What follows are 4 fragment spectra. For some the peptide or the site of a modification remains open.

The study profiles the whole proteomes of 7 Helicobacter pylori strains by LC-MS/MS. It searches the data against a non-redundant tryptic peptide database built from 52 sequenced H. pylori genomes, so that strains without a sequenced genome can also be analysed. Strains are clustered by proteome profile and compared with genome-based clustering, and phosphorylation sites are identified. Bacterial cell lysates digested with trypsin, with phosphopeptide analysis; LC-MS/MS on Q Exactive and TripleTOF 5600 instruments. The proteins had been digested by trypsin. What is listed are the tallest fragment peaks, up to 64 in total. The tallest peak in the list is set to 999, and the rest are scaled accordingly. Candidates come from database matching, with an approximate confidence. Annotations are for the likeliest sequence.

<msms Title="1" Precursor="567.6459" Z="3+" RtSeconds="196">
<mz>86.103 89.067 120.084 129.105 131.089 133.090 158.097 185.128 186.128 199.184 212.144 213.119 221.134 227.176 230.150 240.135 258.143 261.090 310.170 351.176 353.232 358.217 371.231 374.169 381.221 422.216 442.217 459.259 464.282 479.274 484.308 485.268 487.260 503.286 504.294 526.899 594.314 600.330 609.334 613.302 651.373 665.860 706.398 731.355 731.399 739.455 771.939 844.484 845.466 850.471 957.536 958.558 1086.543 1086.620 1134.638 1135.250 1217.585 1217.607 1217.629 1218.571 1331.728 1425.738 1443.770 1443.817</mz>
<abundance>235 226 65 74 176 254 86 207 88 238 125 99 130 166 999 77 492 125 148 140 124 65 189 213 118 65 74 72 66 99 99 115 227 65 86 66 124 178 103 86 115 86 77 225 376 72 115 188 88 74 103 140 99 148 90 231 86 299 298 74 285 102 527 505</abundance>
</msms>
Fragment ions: 310.17: y_2 +YK | 594.31: y_5 +NVA | 844.48: y_7 +IH | 957.54: y_8 +L | 479.27: y_8^2 | 1217.63: y_10 +ME | 665.86: y_11^2 +I | 1443.82: y_12 +I | 771.94: y_13^2 +V | 258.14: b_2 +(cam)-TV | 371.23: b_3 +I | 484.31: b_4 +I | 240.14: b_2-H2O | 230.15: a_2 | 351.18: int. HNV | 374.17: int. IME | 422.22: int. HNVA
Peptide call: (cam)-TVIIMELIHNVAYK
Estimated confidence: 0.85
Modified residues: carbamidomethylation on the N-terminus
Share of listed intensity explained: 37%
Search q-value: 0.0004
Order not shown by the fragments: M5-E6, I8-H9, N10-A12, Y13-K14

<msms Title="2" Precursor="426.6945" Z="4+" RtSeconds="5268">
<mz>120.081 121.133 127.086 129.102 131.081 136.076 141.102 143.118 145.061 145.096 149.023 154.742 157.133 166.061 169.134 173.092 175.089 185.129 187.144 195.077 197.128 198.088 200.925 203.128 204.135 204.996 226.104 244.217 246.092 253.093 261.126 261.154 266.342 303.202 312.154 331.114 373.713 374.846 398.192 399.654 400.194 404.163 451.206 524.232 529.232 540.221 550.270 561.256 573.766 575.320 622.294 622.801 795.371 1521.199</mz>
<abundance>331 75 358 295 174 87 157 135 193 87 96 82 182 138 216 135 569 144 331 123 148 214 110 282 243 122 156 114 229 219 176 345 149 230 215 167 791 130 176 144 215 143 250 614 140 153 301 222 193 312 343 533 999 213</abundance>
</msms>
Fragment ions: no assignments
Peptide call: not identified

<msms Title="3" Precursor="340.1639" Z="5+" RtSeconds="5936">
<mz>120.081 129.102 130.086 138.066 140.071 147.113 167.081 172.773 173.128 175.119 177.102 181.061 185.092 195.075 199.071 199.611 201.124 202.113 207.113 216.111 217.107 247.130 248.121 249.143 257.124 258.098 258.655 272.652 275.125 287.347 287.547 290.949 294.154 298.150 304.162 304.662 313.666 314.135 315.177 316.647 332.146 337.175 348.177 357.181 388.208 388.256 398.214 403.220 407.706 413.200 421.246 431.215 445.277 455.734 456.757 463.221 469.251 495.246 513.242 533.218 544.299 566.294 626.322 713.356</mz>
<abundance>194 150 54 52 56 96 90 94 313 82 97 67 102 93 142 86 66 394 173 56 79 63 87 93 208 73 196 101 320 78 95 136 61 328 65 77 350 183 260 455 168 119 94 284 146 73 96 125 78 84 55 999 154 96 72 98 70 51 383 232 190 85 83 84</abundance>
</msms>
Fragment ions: no assignments
Peptide call: no peptide assigned

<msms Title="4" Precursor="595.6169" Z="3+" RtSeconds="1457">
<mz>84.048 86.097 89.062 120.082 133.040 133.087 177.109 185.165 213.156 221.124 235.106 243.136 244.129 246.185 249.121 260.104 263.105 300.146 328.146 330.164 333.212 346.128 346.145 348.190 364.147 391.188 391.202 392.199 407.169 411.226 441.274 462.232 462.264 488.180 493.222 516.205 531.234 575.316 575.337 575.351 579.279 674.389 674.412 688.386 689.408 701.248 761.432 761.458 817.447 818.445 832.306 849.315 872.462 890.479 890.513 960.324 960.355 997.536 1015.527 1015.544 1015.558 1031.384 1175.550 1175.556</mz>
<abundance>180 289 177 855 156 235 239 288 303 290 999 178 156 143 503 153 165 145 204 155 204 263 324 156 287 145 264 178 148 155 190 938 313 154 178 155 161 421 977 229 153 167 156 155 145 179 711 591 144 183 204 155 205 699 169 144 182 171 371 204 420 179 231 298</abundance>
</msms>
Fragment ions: 244.13: y_2 +D(-h2o)K | 391.20: y_3 +F | 462.23: y_4 +A | 575.32: y_5 +I | 817.45: y_7 +EI | 1015.54: y_9 +PT | 1175.56: y_10 +C(cam) | 263.11: b_2 +DF | 364.15: b_3 +T | 997.54: y_9-H2O | 579.28: y_10-H2O^2 | 346.15: b_3-H2O | 235.11: a_2 | 348.19: int. TFV | 488.18: int. C(cam)PTE | 86.10: L/I immonium | 120.08: F immonium
Peptide call: DFTFVC(cam)PTEIIAFD(-h2o)K
Estimated confidence: 0.90
Modified residues: carbamidomethylation on C6 and dehydration on D14
Share of listed intensity explained: 33%
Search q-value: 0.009
Order not shown by the fragments: D1-F2, F4-V5, P7-T8, E9-I10, D14-K15